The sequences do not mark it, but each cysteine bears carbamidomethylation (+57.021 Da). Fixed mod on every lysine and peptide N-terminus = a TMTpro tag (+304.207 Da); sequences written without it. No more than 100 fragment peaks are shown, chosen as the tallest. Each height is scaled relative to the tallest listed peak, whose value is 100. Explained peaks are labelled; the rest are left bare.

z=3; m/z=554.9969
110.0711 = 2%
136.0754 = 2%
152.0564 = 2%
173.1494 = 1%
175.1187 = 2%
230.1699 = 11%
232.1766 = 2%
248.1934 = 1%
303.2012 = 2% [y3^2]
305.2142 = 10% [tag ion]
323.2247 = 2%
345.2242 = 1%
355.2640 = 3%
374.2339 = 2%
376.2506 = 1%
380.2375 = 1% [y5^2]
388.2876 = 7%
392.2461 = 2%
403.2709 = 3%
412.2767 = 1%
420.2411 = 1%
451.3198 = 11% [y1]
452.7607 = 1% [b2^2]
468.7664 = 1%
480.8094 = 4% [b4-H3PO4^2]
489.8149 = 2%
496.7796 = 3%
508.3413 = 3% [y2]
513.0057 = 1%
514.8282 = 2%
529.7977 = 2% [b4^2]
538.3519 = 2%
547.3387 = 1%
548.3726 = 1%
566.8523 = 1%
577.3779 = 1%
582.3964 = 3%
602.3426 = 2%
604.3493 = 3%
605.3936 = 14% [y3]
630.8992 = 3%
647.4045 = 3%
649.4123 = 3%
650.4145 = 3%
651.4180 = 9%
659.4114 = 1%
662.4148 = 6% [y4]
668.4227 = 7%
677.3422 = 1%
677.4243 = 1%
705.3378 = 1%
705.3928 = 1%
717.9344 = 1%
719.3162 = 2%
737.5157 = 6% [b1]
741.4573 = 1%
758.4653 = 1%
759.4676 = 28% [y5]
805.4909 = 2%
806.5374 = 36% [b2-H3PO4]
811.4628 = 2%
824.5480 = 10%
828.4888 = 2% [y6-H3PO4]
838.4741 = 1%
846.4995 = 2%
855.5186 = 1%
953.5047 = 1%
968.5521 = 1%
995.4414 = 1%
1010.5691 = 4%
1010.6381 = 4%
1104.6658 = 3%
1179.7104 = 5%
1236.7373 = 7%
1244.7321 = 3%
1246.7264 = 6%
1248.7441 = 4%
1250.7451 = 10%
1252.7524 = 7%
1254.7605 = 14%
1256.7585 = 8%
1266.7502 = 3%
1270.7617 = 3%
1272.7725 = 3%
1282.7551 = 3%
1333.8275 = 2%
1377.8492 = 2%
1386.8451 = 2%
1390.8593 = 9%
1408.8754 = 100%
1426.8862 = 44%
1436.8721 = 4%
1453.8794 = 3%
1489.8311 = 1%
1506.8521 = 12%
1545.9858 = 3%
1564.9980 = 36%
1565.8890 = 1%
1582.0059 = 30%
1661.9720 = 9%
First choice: KS[Phospho]PGPGK
Conf.: 75%
Other possibilities: KS[Phospho]PGGPK (prob. 15%)
The evidence is split between these peptides.

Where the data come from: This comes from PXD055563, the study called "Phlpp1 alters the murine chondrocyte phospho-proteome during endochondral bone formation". organism=Mus musculus. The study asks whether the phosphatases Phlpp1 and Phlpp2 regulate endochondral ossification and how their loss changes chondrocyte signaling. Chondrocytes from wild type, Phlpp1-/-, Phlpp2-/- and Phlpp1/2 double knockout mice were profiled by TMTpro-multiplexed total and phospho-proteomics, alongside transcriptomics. Cell lysis in SDS/TEAB, S-trap trypsin digestion, TMTpro labelling, basic pH fractionation into 12 concatenated fractions; part analysed as total proteome, rest Fe-NTA phosphopeptide enriched; nanoLC C18 120 min gradient, Orbitrap Eclipse DDA. Peptides were generated by digestion with trypsin.